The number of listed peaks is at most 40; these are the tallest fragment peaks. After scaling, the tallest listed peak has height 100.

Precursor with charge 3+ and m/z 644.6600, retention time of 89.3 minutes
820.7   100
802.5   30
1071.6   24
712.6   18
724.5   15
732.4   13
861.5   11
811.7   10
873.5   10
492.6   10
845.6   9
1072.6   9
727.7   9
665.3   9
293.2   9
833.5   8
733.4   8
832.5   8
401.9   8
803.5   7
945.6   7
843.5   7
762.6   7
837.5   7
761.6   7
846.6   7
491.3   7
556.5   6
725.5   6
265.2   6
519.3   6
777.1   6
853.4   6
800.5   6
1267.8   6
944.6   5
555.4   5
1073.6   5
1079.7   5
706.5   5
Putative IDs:
- YESEGVPVPTAPSVAK[+58.0055]DK	moderate, 65%
- YESEGVPVPTAPSVAKDK[+58.0055]	very weak, 5%
- anything else	very weak, 30%
Neutral mass: 1930.958 Da
Identified fragments, taking the likeliest candidate: a2 265.2 | b2 293.2 | y7²⁺ 401.9 | b4-H2O 491.3 | y4 519.3 | b6 665.3 | y14²⁺ 712.6 | b7 762.6 | y15²⁺ 777.1 | y7 802.5 | y7+i 803.5 | y16²⁺ 820.7 | a8 833.5 | b8-H2O 843.5 | b8 861.5 | y8 873.5 | y10 1071.6 | y10+i 1072.6 | y12 1267.8

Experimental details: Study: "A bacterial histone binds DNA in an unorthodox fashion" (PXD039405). Recorded for this sample: organism: Bdellovibrio bacteriovorus; material: cells; extract: sucrose gradient top fraction (soluble cytosolic proteins); method: LTQ Orbitrap Velos, CID, 120 min stepped gradient. For digestion, trypsin was used. Ions fragmented via CID. MS2 resolution: low (0.5 m/z tolerance).